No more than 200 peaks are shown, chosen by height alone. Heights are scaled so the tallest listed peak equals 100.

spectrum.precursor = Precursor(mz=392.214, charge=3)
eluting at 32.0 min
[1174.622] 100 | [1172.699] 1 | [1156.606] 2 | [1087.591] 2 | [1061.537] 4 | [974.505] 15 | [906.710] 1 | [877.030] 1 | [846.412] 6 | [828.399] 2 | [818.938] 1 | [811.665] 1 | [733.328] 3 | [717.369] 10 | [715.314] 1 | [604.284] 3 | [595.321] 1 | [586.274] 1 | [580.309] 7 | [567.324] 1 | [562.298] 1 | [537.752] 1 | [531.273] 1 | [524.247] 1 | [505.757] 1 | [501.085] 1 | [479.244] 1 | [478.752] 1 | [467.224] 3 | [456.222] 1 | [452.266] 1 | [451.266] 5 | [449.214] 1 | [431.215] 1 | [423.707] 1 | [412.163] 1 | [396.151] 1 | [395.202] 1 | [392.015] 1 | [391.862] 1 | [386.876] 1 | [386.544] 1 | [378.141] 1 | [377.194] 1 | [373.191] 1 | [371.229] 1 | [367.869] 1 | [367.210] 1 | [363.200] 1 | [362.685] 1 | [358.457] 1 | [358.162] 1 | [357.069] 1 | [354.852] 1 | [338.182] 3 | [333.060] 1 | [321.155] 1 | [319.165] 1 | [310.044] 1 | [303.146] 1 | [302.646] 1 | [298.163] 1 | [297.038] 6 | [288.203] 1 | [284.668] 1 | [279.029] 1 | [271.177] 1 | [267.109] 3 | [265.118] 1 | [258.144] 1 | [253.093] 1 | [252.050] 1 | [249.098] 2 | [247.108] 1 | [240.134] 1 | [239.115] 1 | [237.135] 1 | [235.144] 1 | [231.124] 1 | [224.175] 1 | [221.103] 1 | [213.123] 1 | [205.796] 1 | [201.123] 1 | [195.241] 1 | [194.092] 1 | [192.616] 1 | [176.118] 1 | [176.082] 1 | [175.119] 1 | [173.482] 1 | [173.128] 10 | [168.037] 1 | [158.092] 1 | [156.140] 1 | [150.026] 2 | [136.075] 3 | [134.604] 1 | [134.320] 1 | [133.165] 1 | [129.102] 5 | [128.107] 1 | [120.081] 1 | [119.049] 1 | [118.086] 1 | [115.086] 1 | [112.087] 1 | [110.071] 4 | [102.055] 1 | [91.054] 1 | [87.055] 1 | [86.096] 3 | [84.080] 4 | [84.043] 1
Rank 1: SLKEHEYRL
Confidence in the match: 95%
Modifications: none
Formula: C52H83N15O16
Matched intensity: 73%
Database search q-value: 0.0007
Source protein: Zinc finger protein RFP (TRIM27, P14373)
Protein's organism: Homo sapiens
Measured neutral mass: 1173.620 Da
Ion assignments: {"84.043": "imm(E-H2O)", "84.080": "imm(K-NH3)", "86.096": "imm(L/I)", "102.055": "imm(E)", "110.071": "imm(H)", "112.087": "imm(R-NH3)", "136.075": "imm(Y)", "173.128": "a2", "201.123": "b2", "271.177": "y2-NH3", "288.203": "y2", "298.163": "b5^2", "362.685": "b6^2", "363.200": "y8^3", "371.229": "int LKE", "377.194": "int KEH-H2O", "378.141": "int EHE-H2O", "395.202": "int KEH", "396.151": "int EHE", "423.707": "y6^2", "449.214": "int EYR", "451.266": "y3", "452.266": "y3 M+1", "478.752": "y7-H2O^2", "479.244": "y7-NH3^2", "524.247": "int KEHE", "562.298": "y4-H2O", "567.324": "a5", "580.309": "y4", "586.274": "int HEYR", "595.321": "b5", "717.369": "y5", "828.399": "y6-H2O", "846.412": "y6", "974.505": "y7", "1087.591": "y8", "1174.622": "parent"}

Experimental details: Sample species: Homo sapiens. Sample details: run type: fraction series; strain: SK-N-MC expressing HLA-A*02:01; material: cells; health: Ewing sarcoma; treatment: untreated; extract: HLA class I peptides (bb7.2 immunoprecipitation); fraction: 6. Sample preparation did not include digestion with a protease. Instrument: Orbitrap Fusion.